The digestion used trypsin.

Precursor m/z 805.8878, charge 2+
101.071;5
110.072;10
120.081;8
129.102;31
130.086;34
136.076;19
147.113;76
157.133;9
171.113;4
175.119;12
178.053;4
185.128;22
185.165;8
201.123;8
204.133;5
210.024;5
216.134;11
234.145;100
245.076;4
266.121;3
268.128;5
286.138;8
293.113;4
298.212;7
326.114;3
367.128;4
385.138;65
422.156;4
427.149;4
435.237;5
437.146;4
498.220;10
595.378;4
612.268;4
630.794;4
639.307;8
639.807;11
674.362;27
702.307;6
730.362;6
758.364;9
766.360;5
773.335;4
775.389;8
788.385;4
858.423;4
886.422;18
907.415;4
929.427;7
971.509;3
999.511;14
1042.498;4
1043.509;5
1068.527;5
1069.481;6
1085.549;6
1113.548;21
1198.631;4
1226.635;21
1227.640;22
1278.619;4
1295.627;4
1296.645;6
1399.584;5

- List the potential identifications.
  IALYC[Carbamidomethyl]HQLNIC[Trioxidation]SK [90%]

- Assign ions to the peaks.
  147.11 → y1
234.15 → y2
385.14 → y3
498.22 → y4
612.27 → y5
185.13 → b2
298.21 → b3
758.36 → b6
886.42 → b7
999.51 → b8
1113.55 → b9
1226.64 → b10
129.10 → y1-H2O
130.09 → y1-NH3
216.13 → y2-H2O
367.13 → y3-H2O
157.13 → a2
858.42 → a7
971.51 → a8
1085.55 → a9
1198.63 → a10
101.07 → Q immonium
110.07 → H immonium
136.08 → Y immonium
1227.64 → b10 iso1

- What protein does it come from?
  Catenin alpha-1 (Ctnna1, P26231), residues 783 to 795 (not unique: other genes encoding it, 1).